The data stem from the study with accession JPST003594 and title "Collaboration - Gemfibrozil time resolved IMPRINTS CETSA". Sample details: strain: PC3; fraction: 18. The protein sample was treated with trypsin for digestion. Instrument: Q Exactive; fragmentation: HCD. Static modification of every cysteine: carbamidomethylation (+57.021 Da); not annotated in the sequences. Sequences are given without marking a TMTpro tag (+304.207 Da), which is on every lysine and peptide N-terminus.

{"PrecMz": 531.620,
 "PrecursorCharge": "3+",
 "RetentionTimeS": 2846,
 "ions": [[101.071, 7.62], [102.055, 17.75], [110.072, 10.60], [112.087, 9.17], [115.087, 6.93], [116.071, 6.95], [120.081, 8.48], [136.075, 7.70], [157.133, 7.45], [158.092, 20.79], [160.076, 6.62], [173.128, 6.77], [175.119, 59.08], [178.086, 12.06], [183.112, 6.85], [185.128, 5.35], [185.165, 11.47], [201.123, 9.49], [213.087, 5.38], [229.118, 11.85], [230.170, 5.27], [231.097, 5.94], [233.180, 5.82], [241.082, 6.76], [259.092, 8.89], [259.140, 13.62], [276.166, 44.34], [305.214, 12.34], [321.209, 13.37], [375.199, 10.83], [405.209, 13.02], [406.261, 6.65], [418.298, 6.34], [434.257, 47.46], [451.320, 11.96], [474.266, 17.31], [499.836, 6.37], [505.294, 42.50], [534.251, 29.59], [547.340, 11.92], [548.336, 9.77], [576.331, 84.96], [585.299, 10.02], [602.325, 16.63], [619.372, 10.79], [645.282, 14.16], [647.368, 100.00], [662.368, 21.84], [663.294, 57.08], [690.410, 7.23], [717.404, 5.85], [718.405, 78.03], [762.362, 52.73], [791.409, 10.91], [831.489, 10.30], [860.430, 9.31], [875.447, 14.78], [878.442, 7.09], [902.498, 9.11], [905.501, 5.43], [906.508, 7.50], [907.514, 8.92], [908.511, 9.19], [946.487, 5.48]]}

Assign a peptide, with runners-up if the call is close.
EAAAALVEEETR - 99%

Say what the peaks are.
y1 (175.119); y2 (276.166); y3 (405.209); y4 (534.251); y5 (663.294); y6 (762.362); y7 (875.447); y8 (946.487); b1 (434.257); b2 (505.294); b3 (576.331); b4 (647.368); b5 (718.405); b6 (831.489); y1-NH3 (158.092); y2-NH3 (259.140); y5-H2O (645.282); a1 (406.261); a3 (548.336); a4 (619.372); a5 (690.410); internal AL-CO (157.133); internal AL (185.128); internal VE-CO (201.123); internal ET-H2O (213.087); internal VE (229.118); internal ET (231.097); internal EE-H2O (241.082); internal EE (259.092); E immonium (102.055); R-NH3 immonium (112.087); tag ion (305.214)

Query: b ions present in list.
b1, b2, b3, b4, b5 and b6.

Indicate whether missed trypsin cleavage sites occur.
Missed cleavages: none.

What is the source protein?
Pre-mRNA-splicing factor SPF27 (BCAS2, O75934), residues 30 to 41.